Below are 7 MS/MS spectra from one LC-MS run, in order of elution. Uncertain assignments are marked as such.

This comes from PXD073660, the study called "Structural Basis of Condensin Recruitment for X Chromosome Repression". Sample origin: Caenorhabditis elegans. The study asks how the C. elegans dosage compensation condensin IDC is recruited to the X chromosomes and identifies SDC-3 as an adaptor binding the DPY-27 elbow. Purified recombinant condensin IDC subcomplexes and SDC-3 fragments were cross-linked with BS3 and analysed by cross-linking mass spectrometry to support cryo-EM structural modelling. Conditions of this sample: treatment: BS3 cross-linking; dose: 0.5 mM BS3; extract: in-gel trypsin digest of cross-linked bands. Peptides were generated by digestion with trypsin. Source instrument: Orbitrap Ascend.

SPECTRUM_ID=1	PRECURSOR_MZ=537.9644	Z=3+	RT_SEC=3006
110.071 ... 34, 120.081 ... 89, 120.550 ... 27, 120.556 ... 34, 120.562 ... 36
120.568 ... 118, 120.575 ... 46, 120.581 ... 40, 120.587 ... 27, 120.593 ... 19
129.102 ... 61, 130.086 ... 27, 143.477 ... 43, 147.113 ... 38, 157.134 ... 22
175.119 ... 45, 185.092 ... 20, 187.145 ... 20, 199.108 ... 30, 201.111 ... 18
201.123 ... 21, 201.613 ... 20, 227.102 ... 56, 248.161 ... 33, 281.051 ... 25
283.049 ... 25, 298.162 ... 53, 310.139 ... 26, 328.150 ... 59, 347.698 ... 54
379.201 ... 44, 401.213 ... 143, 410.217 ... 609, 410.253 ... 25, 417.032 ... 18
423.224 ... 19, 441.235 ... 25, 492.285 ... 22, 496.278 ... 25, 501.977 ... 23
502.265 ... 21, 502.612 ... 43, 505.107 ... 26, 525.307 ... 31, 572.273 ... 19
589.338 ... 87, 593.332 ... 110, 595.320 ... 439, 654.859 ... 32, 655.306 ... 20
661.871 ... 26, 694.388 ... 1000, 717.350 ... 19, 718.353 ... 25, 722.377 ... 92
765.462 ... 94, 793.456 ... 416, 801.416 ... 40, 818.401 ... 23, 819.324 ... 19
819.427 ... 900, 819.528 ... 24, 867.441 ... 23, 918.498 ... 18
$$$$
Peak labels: 694.388 b6, 819.427 y7, 410.217 y7^2+, 595.320 b5, 793.456 b7, 401.213 y7-H2O^2+, 593.332 y5, 765.462 a7, 722.377 y6, 129.102 y1-H2O, 328.150 internal-PET, 227.102 internal-PE, 347.698 b6^2+, 298.162 b5^2+, 379.201 y3, 801.416 y7-H2O, 147.113 y1, 248.161 y2, 199.108 internal-PE-CO, 130.086 y1-NH3, 310.139 internal-PET-H2O, 441.235 internal-PETI, 492.285 y4, 572.273 internal-PETIM, 918.498 y8
Shortlist:
1. [+42.0106]-IRPADVVPETIMTK, probability 0.75
2. something unlisted, probability 0.25

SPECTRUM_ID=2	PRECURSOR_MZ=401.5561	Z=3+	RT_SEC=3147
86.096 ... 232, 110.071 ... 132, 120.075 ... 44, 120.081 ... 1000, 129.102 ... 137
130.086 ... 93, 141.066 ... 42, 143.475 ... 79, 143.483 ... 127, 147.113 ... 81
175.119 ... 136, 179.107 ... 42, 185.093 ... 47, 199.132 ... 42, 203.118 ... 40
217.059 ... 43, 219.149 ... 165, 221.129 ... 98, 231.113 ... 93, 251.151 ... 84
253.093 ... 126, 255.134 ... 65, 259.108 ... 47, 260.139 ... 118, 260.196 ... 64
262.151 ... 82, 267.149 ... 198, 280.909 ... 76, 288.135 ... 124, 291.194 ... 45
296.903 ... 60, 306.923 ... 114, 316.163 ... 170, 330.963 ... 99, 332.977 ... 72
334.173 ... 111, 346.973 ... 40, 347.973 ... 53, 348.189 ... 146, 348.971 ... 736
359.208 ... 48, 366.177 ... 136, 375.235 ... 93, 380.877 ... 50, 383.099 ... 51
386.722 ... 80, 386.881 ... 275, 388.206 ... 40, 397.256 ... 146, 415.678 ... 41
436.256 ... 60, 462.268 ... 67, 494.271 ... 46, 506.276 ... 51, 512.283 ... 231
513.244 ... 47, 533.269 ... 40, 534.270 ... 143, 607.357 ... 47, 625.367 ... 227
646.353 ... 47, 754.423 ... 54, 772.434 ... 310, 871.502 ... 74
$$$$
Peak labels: 120.081 imm F, 772.434 y6, 86.096 imm L/I, 512.283 y4, 625.367 y5, 397.256 y3, 348.189 internal-TFV, 129.102 y1-H2O, 366.177 internal-LDH, 110.071 imm H, 130.086 y1-NH3, 147.113 y1, 386.722 y6^2+, 871.502 y7, 260.196 y2, 436.256 y7^2+, 754.423 y6-H2O, 513.244 internal-FLDH, 185.093 b2, 607.357 y5-H2O, 494.271 y4-H2O, 199.132 y3^2+
Shortlist:
1. T[-18.0106]TFVFLDHLK, probability 0.45
2. TT[-18.0106]FVFLDHLK, probability 0.45
Too few site-determining ions to place the modification firmly.

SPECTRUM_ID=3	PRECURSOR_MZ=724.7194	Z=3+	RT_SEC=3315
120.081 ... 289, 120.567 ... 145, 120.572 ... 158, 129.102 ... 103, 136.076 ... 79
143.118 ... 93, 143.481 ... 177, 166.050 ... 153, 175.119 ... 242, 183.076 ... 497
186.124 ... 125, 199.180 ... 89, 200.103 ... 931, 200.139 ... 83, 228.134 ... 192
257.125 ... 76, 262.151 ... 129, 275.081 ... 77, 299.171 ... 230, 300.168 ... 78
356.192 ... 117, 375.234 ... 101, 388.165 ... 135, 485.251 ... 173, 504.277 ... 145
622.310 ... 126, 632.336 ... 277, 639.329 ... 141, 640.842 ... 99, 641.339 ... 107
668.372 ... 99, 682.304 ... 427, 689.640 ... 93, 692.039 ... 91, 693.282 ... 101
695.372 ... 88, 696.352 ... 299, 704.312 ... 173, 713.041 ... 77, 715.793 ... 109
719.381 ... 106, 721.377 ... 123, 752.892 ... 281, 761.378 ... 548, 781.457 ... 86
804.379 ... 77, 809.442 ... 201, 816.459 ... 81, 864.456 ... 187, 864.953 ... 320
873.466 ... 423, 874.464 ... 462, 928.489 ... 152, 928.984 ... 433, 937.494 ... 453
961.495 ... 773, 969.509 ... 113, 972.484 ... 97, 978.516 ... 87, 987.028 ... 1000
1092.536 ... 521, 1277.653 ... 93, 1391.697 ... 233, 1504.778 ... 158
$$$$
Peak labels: 987.028 y16^2+, 200.103 b2, 961.495 y8, 761.378 y6, 1092.536 y9, 183.076 b2-NH3, 874.464 y7, 937.494 y15^2+, 928.984 y15-NH3^2+, 873.466 y14^2+, 864.953 y14-NH3^2+, 696.352 y11^2+, 752.892 y12^2+, 632.336 y5, 175.119 y1, 1391.697 y11, 299.171 b3, 809.442 y13^2+, 228.134 internal-QV, 864.456 y14-H2O^2+, 1504.778 y12, 928.489 y15-H2O^2+, 504.277 y4, 639.329 y10^2+, 262.151 y2, 356.192 internal-QVQ, 641.339 b11-NH3^2+, 375.234 y3, 640.842 b11-H2O^2+, 668.372 b6, 1277.653 y10, 978.516 y16-NH3^2+, 781.457 b7, 200.139 internal-QV-CO, 300.168 internal-NK[+57.0215], 257.125 internal-QQ
Shortlist:
1. AQVQQLINK[+57.0215]MSIEQELSR, probability 0.90
Matched intensity: 74%

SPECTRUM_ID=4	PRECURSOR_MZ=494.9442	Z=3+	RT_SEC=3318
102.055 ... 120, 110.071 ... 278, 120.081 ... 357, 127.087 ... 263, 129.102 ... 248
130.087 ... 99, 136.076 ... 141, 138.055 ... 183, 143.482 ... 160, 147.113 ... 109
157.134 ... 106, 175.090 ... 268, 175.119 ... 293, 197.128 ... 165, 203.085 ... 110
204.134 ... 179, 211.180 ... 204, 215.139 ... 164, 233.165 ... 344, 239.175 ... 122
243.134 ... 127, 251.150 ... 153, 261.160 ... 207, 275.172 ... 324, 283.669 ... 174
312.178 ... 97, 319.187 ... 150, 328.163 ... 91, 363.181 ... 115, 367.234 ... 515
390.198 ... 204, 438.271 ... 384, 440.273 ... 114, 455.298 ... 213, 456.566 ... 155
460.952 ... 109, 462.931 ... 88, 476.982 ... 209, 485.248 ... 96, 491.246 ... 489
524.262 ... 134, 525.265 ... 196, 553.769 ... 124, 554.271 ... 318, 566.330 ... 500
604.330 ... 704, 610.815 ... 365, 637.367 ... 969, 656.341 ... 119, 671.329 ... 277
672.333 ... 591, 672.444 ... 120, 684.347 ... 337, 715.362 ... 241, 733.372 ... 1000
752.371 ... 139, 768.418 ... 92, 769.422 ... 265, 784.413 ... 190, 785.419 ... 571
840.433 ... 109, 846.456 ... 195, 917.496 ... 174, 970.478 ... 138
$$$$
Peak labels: 733.372 y7, 637.367 b6, 604.330 y6, 367.234 b3, 566.330 b5, 491.246 y5, 438.271 b4, 275.172 y3, 129.102 y1-H2O, 715.362 y7-H2O, 211.180 a2, 390.198 y4, 846.456 y8, 204.134 y2, 917.496 y9, 197.128 internal-LT-H2O, 215.139 internal-LT, 243.134 internal-LE, 239.175 b2, 102.055 imm E, 147.113 y1, 130.087 y1-NH3, 328.163 internal-QAQ
Shortlist:
1. [+26.0157]-VLQAQALELTDAGK, probability 0.90
Matched intensity: 46%

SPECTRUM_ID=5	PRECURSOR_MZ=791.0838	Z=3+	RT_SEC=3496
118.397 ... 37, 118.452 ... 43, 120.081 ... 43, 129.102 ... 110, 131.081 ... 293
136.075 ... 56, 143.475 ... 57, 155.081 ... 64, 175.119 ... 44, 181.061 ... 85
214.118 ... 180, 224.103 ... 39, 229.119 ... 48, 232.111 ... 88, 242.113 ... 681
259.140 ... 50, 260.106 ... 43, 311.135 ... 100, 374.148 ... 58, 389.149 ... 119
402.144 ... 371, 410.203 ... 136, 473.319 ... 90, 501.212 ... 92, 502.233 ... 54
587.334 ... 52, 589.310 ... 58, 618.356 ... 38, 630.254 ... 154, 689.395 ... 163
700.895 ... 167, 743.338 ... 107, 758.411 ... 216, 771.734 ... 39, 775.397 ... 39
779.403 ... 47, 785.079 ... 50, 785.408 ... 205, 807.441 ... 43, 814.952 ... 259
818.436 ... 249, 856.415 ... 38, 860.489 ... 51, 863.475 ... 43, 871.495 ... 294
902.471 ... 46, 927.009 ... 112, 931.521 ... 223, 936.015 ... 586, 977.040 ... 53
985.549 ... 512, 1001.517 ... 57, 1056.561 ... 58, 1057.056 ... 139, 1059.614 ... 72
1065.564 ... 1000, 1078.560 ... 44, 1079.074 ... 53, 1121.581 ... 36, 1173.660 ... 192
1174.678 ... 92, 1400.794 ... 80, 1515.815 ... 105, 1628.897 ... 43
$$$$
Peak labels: 1065.564 y18^2+, 242.113 b2, 936.015 y16^2+, 985.549 y17^2+, 402.144 b3, 871.495 y15^2+, 814.952 y14^2+, 818.436 y7, 931.521 y8, 758.411 y13^2+, 785.408 parent-NH3^3+, 1173.660 y10, 214.118 a2, 700.895 y12^2+, 689.395 y6, 630.254 b5, 1057.056 y18-NH3^2+, 389.149 internal-C[+57.0215]VE, 927.009 y16-H2O^2+, 129.102 y1-H2O, 743.338 b6, 1515.815 y13, 501.212 b4, 473.319 y4, 232.111 internal-C[+57.0215]V-CO, 1400.794 y12, 1059.614 y9, 1056.561 y18-H2O^2+, 374.148 a3, 502.233 internal-C[+57.0215]VEL, 977.040 y17-NH3^2+, 587.334 y10^2+, 785.079 parent-H2O^3+, 229.119 internal-VE, 1628.897 y14, 260.106 internal-C[+57.0215]V, 224.103 b2-H2O, 856.415 b7
Shortlist:
1. [+26.0157]-SQC[+57.0215]VELIDNINKIESEGLRK, probability 0.85
2. something unlisted, probability 0.15
Matched intensity: 81%

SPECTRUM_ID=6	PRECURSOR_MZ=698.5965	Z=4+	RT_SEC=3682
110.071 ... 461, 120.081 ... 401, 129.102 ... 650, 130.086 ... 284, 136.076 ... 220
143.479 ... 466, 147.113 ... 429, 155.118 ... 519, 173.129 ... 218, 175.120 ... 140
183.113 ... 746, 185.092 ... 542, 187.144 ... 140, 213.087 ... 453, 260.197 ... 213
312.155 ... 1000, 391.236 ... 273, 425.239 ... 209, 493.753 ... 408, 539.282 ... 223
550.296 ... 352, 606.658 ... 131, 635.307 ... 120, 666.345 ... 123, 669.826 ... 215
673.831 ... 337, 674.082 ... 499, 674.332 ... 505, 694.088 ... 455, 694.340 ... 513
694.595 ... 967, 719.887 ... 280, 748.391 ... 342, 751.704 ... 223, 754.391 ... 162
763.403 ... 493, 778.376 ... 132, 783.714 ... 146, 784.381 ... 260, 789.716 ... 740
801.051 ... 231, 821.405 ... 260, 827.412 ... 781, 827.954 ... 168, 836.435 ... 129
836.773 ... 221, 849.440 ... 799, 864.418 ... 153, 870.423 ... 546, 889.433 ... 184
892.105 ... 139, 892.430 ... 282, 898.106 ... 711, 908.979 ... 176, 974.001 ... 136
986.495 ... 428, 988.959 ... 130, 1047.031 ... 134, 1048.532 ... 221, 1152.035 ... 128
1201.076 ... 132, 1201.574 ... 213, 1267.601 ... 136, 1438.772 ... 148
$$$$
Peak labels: 312.155 b3, 694.595 parent-NH3^4+ M+1, 849.440 y7, 827.412 y20^3+, 183.113 b2, 789.716 y19^3+, 129.102 y1-H2O, 870.423 y21^3+, 185.092 internal-SP, 155.118 a2, 694.340 parent-NH3^4+, 763.403 y13^2+, 110.071 imm H, 694.088 parent-H2O^4+, 147.113 y1, 986.495 y8, 493.753 y8^2+, 120.081 imm F, 550.296 y9^2+, 748.391 y6, 130.086 y1-NH3, 719.887 y12^2+, 391.236 y3, 801.051 b20^3+, 539.282 b5, 751.704 y18^3+, 136.076 imm Y, 260.197 y2, 1201.574 b20^2+ M+1, 425.239 b4, 889.433 y22^3+, 908.979 y15^2+, 754.391 y13-H2O^2+, 1438.772 y12, 1047.031 y17^2+, 1201.076 b20^2+, 635.307 y5
Shortlist:
1. [+26.0157]-VGELNC[+57.0215]FEYKSPLEIHTIEDMIK, probability 0.85
2. something unlisted, probability 0.15
Matched intensity: 69%

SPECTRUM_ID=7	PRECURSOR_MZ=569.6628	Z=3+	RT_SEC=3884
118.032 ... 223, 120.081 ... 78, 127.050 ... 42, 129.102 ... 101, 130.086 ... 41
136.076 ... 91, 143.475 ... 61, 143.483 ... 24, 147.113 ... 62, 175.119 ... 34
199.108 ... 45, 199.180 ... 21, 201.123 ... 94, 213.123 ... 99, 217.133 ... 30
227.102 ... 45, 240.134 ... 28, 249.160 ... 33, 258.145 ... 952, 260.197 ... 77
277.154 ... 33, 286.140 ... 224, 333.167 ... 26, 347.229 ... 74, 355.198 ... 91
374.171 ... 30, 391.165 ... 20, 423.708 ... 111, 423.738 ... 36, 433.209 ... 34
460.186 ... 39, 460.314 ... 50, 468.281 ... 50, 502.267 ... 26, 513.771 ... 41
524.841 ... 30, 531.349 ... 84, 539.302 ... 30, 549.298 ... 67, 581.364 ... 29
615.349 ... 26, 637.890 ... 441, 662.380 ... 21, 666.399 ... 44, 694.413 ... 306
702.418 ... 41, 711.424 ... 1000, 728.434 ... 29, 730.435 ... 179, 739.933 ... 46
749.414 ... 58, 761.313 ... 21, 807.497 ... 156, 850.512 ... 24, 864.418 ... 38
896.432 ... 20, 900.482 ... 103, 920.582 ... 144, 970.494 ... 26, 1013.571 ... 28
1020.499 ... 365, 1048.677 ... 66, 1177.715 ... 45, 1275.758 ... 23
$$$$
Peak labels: 711.424 y12^2+, 258.145 a2, 637.890 y11^2+, 694.413 y6, 286.140 b2, 807.497 y7, 920.582 y8, 900.482 b7, 129.102 y1-H2O, 201.123 internal-LS, 355.198 internal-PEK, 136.076 imm Y, 531.349 y5, 120.081 imm F, 260.197 y2, 347.229 y3, 1048.677 y9, 147.113 y1, 460.314 y4, 468.281 internal-PEKL, 199.108 internal-PE-CO, 227.102 internal-PE, 1177.715 y10, 130.086 y1-NH3, 702.418 y12-H2O^2+, 433.209 b3, 249.160 internal-IY-CO, 277.154 internal-IY, 524.841 y9^2+, 374.171 internal-FPE, 581.364 internal-PEKLI, 1013.571 b8, 502.267 internal-FPEK
Shortlist:
1. [+57.0215]-DIFPEKLIYALSIK, probability 0.50
2. D[+57.0215]IFPEKLIYALSIK, probability 0.20
3. something unlisted, probability 0.30
Too few site-determining ions to place the modification firmly.